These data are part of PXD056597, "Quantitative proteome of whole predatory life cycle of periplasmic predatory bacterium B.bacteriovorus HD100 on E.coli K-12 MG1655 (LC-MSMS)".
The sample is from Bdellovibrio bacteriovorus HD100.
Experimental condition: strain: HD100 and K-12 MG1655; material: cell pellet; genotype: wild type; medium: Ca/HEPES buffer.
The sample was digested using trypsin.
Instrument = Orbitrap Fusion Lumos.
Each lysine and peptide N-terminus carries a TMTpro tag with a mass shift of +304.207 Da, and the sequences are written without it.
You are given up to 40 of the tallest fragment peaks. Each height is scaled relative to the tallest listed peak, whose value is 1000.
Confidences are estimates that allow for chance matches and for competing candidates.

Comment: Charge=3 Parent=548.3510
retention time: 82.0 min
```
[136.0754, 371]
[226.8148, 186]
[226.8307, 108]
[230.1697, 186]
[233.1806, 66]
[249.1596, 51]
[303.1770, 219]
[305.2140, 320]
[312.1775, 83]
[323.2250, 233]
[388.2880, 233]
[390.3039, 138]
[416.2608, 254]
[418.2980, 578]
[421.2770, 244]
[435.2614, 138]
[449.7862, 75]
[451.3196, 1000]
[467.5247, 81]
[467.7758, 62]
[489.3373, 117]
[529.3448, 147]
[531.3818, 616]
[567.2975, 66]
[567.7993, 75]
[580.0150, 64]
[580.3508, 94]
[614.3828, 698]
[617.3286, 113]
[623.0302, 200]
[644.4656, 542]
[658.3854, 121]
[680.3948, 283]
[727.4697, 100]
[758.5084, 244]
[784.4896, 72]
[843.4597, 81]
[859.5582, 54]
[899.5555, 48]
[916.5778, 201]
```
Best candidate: ILLNTGLYK
Estimated probability: 0.80
Also possible: ILINTGLYK, 0.20
I/L variants: identical fragment masses.
Ion assignments, assuming the first: 136.0754 (imm(Y)); 305.2140 (intact tag); 390.3039 (a1); 418.2980 (b1); 451.3196 (y1); 531.3818 (b2); 614.3828 (y2); 644.4656 (b3); 727.4697 (y3); 758.5084 (b4); 784.4896 (y4); 859.5582 (b5); 899.5555 (b6-NH3); 916.5778 (b6)